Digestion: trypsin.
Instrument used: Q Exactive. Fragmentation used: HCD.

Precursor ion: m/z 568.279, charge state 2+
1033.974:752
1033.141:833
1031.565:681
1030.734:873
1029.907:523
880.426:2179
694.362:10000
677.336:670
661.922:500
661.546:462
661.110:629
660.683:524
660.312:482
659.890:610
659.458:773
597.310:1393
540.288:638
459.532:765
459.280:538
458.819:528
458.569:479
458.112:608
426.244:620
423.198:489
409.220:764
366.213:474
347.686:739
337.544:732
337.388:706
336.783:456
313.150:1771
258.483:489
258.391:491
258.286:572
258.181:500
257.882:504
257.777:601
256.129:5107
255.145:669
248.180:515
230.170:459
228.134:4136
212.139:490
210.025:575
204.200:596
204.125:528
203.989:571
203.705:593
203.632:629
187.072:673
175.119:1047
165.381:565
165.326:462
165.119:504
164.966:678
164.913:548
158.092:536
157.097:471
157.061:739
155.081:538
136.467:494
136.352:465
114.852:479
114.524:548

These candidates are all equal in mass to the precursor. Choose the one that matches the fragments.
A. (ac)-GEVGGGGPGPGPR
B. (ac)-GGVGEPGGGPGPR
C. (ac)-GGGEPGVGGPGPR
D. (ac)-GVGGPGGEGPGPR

The answer is B. The b and y ions that match come to 4 for A, 10 for B, 4 for C and 5 for D.

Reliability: 99%
Assigned peaks: 175.119: y1, 426.244: y4, 540.288: y6, 597.310: y7, 694.362: y8, 347.686: y8²⁺, 880.426: y10, 157.061: b2, 256.129: b3, 313.150: b4, 158.092: y1-NH3, 255.145: y2-NH3, 409.220: y4-NH3, 677.336: y8-NH3, 228.134: a3, 155.081: internal PG, 157.097: internal GV, 187.072: internal GE, 423.198: internal PGGGPG